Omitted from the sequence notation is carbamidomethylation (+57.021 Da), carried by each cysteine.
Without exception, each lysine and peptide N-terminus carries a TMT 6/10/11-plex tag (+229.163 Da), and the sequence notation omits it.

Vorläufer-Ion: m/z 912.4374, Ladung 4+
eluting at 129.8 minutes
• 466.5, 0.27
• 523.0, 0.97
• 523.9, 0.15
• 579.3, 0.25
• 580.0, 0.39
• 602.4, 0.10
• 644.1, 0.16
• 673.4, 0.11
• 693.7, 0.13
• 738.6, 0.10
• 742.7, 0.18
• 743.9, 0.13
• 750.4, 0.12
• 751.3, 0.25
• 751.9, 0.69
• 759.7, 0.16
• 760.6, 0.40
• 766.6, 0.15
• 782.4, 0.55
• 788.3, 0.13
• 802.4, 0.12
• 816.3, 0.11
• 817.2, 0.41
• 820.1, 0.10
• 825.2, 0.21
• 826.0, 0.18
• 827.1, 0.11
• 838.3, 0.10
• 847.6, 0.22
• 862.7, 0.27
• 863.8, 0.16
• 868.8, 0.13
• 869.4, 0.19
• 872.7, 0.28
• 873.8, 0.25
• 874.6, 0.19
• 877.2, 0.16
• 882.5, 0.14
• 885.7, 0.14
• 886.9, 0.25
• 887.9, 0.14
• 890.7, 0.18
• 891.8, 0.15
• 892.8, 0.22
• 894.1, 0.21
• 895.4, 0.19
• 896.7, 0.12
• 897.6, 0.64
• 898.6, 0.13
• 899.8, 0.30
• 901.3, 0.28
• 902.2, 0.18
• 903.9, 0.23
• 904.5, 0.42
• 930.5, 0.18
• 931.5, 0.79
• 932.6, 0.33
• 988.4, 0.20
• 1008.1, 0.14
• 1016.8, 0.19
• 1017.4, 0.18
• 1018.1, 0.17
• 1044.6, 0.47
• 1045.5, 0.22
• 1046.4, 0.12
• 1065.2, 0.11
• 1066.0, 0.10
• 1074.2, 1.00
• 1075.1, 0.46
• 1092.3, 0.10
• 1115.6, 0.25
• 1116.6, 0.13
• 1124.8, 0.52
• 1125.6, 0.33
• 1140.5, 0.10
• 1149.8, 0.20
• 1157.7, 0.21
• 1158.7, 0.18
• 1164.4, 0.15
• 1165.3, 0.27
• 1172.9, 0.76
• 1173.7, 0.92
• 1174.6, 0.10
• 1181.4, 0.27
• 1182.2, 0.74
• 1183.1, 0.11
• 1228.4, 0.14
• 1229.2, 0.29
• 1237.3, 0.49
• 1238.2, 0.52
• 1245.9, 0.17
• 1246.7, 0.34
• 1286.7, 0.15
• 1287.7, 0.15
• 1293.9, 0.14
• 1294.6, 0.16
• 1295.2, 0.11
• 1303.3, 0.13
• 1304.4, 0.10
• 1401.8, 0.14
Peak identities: [(930.5, "y(14)++"), (1181.4, "y(19)++"), (1245.9, "y(20)++"), (602.4, "b(4)+"), (673.4, "b(5)+"), (802.4, "b(6)+"), (931.5, "b(7)+"), (1044.6, "b(8)+"), (1157.7, "b(9)+"), (1286.7, "b(10)+"), (932.6, "b(7)+ isotope"), (1045.5, "b(8)+ isotope"), (1158.7, "b(9)+ isotope"), (1287.7, "b(10)+ isotope")]
Peptide candidates:
#1 TAAEAEEILENTNGDDLIEDDEMEGISHK | 0.99
Mods: only the fixed ones; Elemental formula: C146[13C]8H246N36[15N]2O61S; Precursor mass error: -1.1 ppm; Bond coverage: 8 of 28; Organism: Homo sapiens; Order not fixed by the main ion series: T1-E4, N11-D15, D16-K29

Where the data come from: This one is from Homo sapiens. Cleaved with trypsin. Instrument = Orbitrap Fusion Lumos; fragmentation = CID. Fragments were measured at unit resolution, so match them within 0.5 m/z.